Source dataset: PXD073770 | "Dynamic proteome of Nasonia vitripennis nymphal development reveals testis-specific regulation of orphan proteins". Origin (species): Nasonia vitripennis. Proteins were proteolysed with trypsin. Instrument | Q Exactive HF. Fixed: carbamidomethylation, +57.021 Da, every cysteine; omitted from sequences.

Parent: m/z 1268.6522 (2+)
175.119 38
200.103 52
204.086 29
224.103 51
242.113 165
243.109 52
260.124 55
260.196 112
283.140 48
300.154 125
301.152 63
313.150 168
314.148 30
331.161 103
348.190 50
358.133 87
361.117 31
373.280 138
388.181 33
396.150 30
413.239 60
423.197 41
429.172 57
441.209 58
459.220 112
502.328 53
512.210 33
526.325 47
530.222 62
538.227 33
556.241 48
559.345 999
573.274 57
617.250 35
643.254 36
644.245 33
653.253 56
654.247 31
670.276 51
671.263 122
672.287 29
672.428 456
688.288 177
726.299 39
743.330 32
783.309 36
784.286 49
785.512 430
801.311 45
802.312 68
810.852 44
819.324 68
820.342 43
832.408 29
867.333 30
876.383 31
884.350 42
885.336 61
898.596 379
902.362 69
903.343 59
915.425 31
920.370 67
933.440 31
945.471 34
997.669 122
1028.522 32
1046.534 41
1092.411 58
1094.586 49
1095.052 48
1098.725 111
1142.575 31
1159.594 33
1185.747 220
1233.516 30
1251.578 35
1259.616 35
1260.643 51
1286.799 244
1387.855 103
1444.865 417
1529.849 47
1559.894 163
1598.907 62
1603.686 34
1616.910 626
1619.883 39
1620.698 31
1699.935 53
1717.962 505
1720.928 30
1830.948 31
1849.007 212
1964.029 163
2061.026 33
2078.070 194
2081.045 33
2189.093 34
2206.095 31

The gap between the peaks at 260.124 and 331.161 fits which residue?
The gap is 71.037, which matches alanine (A), residue mass 71.037.

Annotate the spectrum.
260.196 y2 +LK | 373.280 y3 +L | 502.328 y4 +E | 559.345 y5 +G | 672.428 y6 +I | 785.512 y7 +L | 898.596 y8 +L | 997.669 y9 +V | 1098.725 y10 +T | 1185.747 y11 +S | 1286.799 y12 +T | 1387.855 y13 +T | 1444.865 y14 +G | 1559.894 y15 +D | 1616.910 y16 +G | 1717.962 y17 +T | 1849.007 y18 +M | 1964.029 y19 +D | 2078.070 y20 +N | 2206.095 y21 +Q | 260.124 b3 +AST | 331.161 b4 +A | 459.220 b5 +Q | 688.288 b7 +ND | 819.324 b8 +M | 920.370 b9 +T | 1092.411 b11 +GD | 1598.907 y16-H2O | 1699.935 y17-H2O | 2061.026 y20-NH3 | 2189.093 y21-NH3 | 1095.052 y21-NH3^2 | 242.113 b3-H2O | 313.150 b4-H2O | 441.209 b5-H2O | 556.241 b6-NH3 | 670.276 b7-H2O | 671.263 b7-NH3 | 801.311 b8-H2O | 802.312 b8-NH3 | 902.362 b9-H2O | 903.343 b9-NH3 | 1620.698 b17-H2O | 200.103 AQ internal | 243.109 QN internal | 283.140 TAQ-H2O internal | 300.154 IGE internal | 301.152 TAQ internal | 314.148 AQN internal | 358.133 QND internal | 361.117 NDM internal | 388.181 STAQ internal | 413.239 LIGE internal | 429.172 AQND internal

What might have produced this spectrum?
ASTAQNDMTGDGTTSTVLLIGELLK, probability 90%

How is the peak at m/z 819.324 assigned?
The ion b8 gives the peak at m/z 819.324; it corresponds to the first 8 residues (ASTAQNDM), charge 1+.

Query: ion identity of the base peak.
Assignment for m/z 559.345: y5, i.e. the last 5 residues (GELLK), charge 1+.

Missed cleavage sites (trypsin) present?
There are none.

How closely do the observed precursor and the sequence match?
Calc. m/z 1268.6442, error +6.3 ppm.